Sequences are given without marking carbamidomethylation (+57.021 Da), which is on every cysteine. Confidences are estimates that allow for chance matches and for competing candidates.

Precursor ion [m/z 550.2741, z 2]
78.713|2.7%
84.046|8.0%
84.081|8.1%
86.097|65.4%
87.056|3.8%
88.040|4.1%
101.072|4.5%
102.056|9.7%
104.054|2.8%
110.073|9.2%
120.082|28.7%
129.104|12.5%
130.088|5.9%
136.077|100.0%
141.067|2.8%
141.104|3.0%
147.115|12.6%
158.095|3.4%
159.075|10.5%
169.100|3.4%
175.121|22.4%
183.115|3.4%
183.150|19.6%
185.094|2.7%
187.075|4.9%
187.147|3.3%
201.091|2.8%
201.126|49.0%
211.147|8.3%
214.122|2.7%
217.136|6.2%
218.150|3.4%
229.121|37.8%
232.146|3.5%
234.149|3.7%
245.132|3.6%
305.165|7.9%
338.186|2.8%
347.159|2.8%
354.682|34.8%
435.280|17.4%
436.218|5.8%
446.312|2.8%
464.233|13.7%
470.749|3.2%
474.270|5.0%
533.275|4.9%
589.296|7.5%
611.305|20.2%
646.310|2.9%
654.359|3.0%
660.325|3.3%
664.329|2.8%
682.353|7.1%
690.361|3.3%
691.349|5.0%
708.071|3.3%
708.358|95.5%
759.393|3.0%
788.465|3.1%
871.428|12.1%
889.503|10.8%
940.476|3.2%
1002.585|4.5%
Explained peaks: 175.121 = y(1)+ +R, 464.233 = y(4)+ +GTM, 611.305 = y(5)+ +F, 708.358 = y(6)+ +P, 354.682 = y(6)++, 871.428 = y(7)+ +Y, 436.218 = y(7)++, 229.121 = b(2)+ +DL, 158.095 = y(1)-NH3+, 88.040 = a(1)+, 201.126 = a(2)+, 217.136 = int(PF-CO), 245.132 = int(PF), 86.097 = immonium L/I, 104.054 = immonium M, 120.082 = immonium F, 136.077 = immonium Y
Top candidate: DLYPFGTMR (prob. 99%)
PTMs: none
Theoretical neutral mass: 1098.5168 Da
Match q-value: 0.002
Source protein: Probable ATP-dependent RNA helicase DDX17 (DDX17, Q92841)
Taxon: Homo sapiens
Measured neutral mass: 1098.534 Da
Specificity: one end was not made by the enzyme
Residues the ladder does not order: D1-L2, G6-M8

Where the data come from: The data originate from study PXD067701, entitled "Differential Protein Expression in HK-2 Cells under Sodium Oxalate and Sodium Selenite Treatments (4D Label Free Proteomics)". The material is from Homo sapiens. Sample details: strain: HK-2; material: cells. Proteolysis was carried out with trypsin. How were the spectra acquired? On Q Exactive, using HCD.